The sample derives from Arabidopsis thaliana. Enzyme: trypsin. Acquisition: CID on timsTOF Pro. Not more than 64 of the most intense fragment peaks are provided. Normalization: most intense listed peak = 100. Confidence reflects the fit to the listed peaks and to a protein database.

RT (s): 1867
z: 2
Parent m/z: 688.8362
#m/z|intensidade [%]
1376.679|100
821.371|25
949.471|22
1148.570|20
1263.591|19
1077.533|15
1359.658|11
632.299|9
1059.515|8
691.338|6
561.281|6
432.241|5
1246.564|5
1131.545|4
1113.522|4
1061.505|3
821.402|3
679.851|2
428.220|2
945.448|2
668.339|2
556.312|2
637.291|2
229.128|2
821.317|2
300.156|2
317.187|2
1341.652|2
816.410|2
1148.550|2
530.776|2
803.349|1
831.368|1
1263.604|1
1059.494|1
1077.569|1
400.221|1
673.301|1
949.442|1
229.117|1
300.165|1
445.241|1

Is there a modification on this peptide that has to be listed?
No, none.

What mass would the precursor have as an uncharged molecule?
1375.658 Da, calculated as (m/z − 1.00728) × 2.

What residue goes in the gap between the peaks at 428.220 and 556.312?
Between the peaks lies a gap of 128.092, matching lysine (K), for which the residue mass is 128.095.

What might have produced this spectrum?
IDAQKMEEWAR, probability 0.99

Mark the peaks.
432.241 y3, 561.281 y4, 821.371 y6, 949.442 y7, 1077.533 y8, 1148.550 y9, 1263.591 y10, 632.299 y10++, 229.117 b2, 300.156 b3, 428.220 b4, 556.312 b5, 816.410 b7, 945.448 b8, 229.128 y2-NH3, 673.301 y5-NH3, 803.349 y6-H2O, 1059.494 y8-H2O, 1131.545 y9-NH3, 1246.564 y10-NH3, 1113.522 b9-H2O, 400.221 a4, 1376.679 precursor

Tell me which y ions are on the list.
y3, y4, y6, y7, y8, y9 and y10.

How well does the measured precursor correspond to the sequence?
From the calculated m/z, 688.8350, an error of +1.8 ppm follows.

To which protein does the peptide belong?
Protein THYLAKOID FORMATION 1, chloroplastic (THF1, Q9SKT0), residues 153 to 163.

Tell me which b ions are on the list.
b2, b3, b4, b5, b7 and b8.